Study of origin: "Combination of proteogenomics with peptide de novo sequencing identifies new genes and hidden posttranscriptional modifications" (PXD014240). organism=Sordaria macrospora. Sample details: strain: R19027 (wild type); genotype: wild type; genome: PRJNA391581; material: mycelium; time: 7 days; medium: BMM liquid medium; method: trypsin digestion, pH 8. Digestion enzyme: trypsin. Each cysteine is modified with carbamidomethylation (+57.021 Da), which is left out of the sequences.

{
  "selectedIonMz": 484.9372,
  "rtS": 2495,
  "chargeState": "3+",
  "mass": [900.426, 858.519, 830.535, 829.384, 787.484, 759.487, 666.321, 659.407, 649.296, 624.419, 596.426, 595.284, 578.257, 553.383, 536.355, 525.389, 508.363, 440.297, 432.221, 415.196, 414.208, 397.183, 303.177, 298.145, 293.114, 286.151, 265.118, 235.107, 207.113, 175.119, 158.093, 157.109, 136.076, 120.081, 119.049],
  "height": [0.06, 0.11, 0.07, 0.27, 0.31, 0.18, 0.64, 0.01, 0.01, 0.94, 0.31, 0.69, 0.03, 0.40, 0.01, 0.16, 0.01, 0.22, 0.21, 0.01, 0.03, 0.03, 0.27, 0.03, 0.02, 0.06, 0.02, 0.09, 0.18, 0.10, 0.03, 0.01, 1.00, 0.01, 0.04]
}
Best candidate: RLIGLAYAYEQR (confident, 99%)
Mass error: +0.9 ppm
Protein match: Amidase domain-containing protein (SMACR_00502, A0A8S9A442)
Location: 526-537
Organism: Sordaria macrospora
Measured neutral mass: 1451.790 Da
Matched peaks: y(1) 175.119, y(2) 303.177, y(3) 432.221, y(4) 595.284, y(4)²⁺ 298.145, y(5) 666.321, y(6) 829.384, y(6)²⁺ 415.196, y(7) 900.426, b(4) 440.297, b(5) 553.383, b(6) 624.419, b(7) 787.484, b(8) 858.519, y(1)-H2O 157.109, y(1)-NH3 158.093, y(2)-NH3 286.151, y(3)-H2O 414.208, y(4)-NH3 578.257, y(5)-NH3 649.296, b(5)-NH3 536.355, a(5) 525.389, a(6) 596.426, a(7) 759.487, internal AY-CO 207.113, internal AY 235.107, internal YE-CO 265.118, internal YE 293.114, immonium Y 136.076